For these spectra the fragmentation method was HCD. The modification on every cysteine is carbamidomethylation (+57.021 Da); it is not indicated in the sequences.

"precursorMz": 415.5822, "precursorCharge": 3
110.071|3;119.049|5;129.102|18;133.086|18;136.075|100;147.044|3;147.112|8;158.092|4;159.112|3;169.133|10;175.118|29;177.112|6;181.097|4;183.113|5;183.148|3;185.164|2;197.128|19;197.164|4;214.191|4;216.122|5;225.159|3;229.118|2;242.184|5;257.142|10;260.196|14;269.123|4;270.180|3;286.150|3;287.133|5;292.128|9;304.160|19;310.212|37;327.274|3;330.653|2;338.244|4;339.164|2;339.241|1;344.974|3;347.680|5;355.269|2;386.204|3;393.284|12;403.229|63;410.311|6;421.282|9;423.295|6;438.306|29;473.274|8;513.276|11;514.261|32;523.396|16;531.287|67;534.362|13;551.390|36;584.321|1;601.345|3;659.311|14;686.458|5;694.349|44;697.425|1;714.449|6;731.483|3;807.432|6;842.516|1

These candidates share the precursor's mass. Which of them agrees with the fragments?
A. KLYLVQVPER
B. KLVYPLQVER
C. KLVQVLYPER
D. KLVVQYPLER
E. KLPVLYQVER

Candidate E, KLPVLYQVER. Matched b and y ions stand at 3 for A, 7 for B, 3 for C, 3 for D and 13 for E.

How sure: 99%
What each peak is: 136.075 is Y immonium | 531.287 is y4 | 403.229 is y3 | 694.349 is y5 | 310.212 is LPV internal | 551.390 is b5 | 514.261 is y4-NH3 | 438.306 is b4 | 175.118 is y1 | 197.128 is PV internal | 304.160 is y2 | 523.396 is a5 | 534.362 is b5-NH3 | 513.276 is y4-H2O | 169.133 is PV-CO internal | 257.142 is y4-H2O 2+ | 421.282 is b4-NH3 | 292.128 is YQ internal | 473.274 is PVLY internal | 807.432 is y6 | 410.311 is a4 | 714.449 is b6 | 423.295 is LPVL internal | 242.184 is b2 | 347.680 is y5 2+ | 686.458 is a6 | 287.133 is y2-NH3 | 214.191 is a2 | 158.092 is y1-NH3 | 286.150 is y2-H2O | 225.159 is b2-NH3 | 386.204 is y3-NH3 | 339.164 is y5-NH3 2+ | 229.118 is VE internal | 842.516 is b7 | 697.425 is b6-NH3 | 339.241 is b3